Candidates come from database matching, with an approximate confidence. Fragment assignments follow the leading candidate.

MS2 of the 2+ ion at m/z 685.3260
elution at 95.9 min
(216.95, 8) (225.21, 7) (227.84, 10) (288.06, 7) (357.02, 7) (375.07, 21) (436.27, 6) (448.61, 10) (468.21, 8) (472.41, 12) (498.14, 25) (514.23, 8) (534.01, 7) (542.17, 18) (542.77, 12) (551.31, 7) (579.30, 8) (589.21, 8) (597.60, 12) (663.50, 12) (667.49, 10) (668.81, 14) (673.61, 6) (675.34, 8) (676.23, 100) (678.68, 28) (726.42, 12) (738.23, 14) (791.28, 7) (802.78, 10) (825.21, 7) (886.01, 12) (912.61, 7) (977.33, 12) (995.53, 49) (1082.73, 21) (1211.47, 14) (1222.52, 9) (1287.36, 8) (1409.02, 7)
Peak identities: 579.30 -> y5, 726.42 -> y6, 995.53 -> y9, 498.14 -> y9²⁺, 1082.73 -> y10, 542.17 -> y10²⁺, 1211.47 -> y11, 288.06 -> b3, 375.07 -> b4, 472.41 -> b5, 791.28 -> b8, 977.33 -> b10, 597.60 -> y11-H2O²⁺, 357.02 -> b4-H2O, 676.23 -> prec-H2O²⁺
ID: SAESPGDFGEFVK
P(correct): 99%
Lower-ranked matches: none in contention
PTMs: none; Monoisotopic mass: 1368.6198 Da; Matched intensity: 57%; Backbone bonds with an ion: 7 of 12; Protein: Large ribosomal subunit protein uL1 (rplA, A0A975BHK9); Residues: 17-29; Species: Desulfonema magnum

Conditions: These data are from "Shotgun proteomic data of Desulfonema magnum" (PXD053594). Species sampled: Desulfonema magnum str. Montpellier. Sample details: material: cells; medium: malate; extract: whole-cell lysate, in-solution tryptic digest (shotgun). Protease used: trypsin. Measurements were performed with Bruker Daltonics amaZon series as the instrument. Low-resolution MS/MS; allow 0.5 m/z on fragment masses.